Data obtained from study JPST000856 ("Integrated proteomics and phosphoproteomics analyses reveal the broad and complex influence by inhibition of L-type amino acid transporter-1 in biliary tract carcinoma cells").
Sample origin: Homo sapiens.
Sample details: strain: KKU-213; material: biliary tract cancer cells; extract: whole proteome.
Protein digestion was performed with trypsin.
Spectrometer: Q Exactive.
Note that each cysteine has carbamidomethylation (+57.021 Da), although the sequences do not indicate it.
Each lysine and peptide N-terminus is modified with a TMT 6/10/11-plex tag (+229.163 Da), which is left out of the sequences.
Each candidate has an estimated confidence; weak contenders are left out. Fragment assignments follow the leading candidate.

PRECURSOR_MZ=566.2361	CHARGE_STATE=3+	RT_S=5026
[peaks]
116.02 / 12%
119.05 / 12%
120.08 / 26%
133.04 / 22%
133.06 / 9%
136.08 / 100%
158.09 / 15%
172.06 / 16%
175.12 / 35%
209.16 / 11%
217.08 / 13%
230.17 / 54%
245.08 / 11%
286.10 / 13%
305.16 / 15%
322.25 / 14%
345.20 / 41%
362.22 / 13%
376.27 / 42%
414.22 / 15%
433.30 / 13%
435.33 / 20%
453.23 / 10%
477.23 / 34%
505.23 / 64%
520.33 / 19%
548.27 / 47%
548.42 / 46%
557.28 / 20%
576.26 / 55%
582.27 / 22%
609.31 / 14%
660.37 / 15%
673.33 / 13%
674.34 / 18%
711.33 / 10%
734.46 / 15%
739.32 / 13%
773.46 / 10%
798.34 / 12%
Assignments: y1 +R 175.12 | y3 +MF 453.23 | y4 +E 582.27 | y6 +TD 798.34 | b1 +D 345.20 | b2 +C 505.23 | b3 +A 576.26 | b4 +Y 739.32 | y1-NH3 158.09 | y2-NH3 305.16 | a2 477.23 | a3 548.27 | a4 711.33 | TD internal 217.08 | DE internal 245.08 | immonium F 120.08 | immonium C(cam) 133.04 | immonium Y 136.08 | cleaved tag 230.17
Suggested sequence: DCAYCTDEMFR, probability 0.99
PTMs: only the fixed ones
Error: -1.7 ppm
Backbone bonds with an ion: 8 of 10
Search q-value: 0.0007
From protein: Integrin beta-4 (ITGB4, P16144)
Protein's organism: Homo sapiens
Observed mass: 1695.686 Da
Stretches of unproven order: T6-D7, M9-F10